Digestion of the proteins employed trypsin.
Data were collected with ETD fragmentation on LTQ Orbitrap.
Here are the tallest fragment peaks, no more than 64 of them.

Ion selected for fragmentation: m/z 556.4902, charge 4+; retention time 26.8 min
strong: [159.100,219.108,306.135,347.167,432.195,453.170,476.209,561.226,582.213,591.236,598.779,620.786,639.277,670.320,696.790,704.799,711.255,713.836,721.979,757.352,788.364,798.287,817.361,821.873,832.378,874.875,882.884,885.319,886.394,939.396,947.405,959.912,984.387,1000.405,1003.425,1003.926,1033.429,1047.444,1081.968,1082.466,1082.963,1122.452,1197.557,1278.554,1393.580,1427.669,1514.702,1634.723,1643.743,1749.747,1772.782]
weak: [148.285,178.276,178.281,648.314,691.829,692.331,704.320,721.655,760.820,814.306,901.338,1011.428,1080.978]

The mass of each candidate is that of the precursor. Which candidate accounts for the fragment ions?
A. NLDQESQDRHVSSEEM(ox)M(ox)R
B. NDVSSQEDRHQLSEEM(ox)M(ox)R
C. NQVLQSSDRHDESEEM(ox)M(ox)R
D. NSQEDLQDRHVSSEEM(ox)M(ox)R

D; NSQEDLQDRHVSSEEM(ox)M(ox)R. Totals of matched c and z ions: 23 for A, 12 for B, 12 for C and 31 for D.

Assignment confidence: high
Identified fragments: {"z1": 159.100, "c2": 219.108, "z2": 306.135, "c3": 347.167, "z3": 453.170, "c4": 476.209, "z9^2": 561.226, "z4": 582.213, "c5": 591.236, "c10^2": 620.786, "z10^2": 639.277, "c11^2": 670.320, "z11^2": 696.790, "c6": 704.320, "z5": 711.255, "c12^2": 713.836, "c13^2": 757.352, "z12^2": 760.820, "z6": 798.287, "y6": 814.306, "z13^2": 817.361, "c14^2": 821.873, "c7": 832.378, "z14^2": 874.875, "z7": 885.319, "c15^2": 886.394, "y7": 901.338, "z15^2": 939.396, "c8": 947.405, "c16^2": 959.912, "z8": 984.387, "y8": 1000.405, "z16^2": 1003.425, "z16^2 isotope": 1003.926, "c17^2": 1033.429, "z9+H": 1122.452, "z10+H": 1278.554, "z11+H": 1393.580, "z13+H": 1634.723, "z14+H": 1749.747}